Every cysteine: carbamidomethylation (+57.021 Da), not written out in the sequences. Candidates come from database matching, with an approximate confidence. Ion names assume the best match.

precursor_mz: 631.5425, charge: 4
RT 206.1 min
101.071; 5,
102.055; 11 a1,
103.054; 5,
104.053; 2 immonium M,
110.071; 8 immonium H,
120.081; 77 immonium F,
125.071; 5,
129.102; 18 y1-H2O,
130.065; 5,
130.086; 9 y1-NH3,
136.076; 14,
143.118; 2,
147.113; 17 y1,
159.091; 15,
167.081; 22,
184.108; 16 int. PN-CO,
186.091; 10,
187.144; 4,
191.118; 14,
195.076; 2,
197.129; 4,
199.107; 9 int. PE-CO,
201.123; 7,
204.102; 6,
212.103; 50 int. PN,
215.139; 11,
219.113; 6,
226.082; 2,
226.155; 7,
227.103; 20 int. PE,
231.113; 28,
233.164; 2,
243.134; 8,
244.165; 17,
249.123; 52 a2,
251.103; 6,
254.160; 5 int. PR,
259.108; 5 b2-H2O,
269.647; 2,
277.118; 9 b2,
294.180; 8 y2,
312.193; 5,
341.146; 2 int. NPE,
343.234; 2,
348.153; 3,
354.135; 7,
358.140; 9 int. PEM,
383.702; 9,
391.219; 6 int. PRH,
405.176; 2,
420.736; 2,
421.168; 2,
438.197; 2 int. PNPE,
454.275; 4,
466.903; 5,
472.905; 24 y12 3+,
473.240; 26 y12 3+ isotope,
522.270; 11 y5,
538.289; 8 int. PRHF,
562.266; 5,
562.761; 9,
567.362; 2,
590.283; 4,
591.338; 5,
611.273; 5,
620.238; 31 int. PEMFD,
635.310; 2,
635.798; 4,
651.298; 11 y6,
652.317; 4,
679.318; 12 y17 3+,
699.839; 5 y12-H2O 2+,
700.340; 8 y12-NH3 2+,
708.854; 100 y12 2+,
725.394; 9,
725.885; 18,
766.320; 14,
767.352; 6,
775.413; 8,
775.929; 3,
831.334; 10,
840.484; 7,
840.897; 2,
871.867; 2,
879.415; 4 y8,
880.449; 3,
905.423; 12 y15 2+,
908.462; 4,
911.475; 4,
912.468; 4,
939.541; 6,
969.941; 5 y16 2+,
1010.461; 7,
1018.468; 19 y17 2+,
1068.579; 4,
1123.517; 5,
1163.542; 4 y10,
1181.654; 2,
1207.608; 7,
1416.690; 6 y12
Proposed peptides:
1. EFPNPEMFDPRHFLDEGGNFK - very strong, 99%
Elemental formula: C115H159N29O34S
Intensity explained: 60%
Backbone bonds with an ion: 11 of 20
Protein match: Cytochrome P450 2C19 (CYP2C19, P33261)
Position in protein: 400-420
Precursor neutral mass: 2522.141 Da

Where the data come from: The sample was prepared from Homo sapiens. Experimental condition: method: Q Exactive, LC-MS/MS. enzyme=trypsin. MS/MS fragmentation: HCD.